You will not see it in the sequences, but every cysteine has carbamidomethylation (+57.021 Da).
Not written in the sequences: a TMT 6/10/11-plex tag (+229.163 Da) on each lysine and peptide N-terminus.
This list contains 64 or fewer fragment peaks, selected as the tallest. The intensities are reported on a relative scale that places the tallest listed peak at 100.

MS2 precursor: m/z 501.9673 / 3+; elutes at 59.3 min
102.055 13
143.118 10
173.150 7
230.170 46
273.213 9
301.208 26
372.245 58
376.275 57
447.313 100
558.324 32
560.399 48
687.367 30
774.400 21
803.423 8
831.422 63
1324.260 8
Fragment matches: y1 +K 376.275; y2 +A 447.313; y3 +L 560.399; b1 +A 301.208; b2 +A 372.245; b3 +W 558.324; b4 +E 687.367; b5 +S 774.400; b6 +G 831.422; a1 273.213; a6 803.423; imm. E 102.055; intact tag 230.170
Sequence: AAWESGILAK, 99%
PTMs: only the fixed ones
Formula: C64[13C]8H116N14[15N]2O18
Theoretical neutral mass: 1502.8863 Da
Precursor mass error: -4.1 ppm
Intensity explained: 95%
Bond coverage: 9 of 9
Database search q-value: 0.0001
Protein: Acetyl-CoA acetyltransferase, mitochondrial (acat1, Q6AZA0)
Residues: 217-226
Precursor neutral mass: 1502.880 Da

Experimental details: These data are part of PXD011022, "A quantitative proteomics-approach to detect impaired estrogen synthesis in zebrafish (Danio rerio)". This one is from Danio rerio. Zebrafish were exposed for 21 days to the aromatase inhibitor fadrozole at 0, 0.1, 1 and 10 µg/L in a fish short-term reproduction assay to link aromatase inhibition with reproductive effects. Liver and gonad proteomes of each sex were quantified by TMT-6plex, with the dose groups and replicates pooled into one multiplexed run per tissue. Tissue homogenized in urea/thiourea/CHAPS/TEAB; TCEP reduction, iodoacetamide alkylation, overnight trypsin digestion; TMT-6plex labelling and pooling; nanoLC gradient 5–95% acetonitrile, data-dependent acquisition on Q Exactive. Experimental condition: material: liver; time: 21 days exposure. The enzyme used for digestion was trypsin. Acquisition was done on Q Exactive.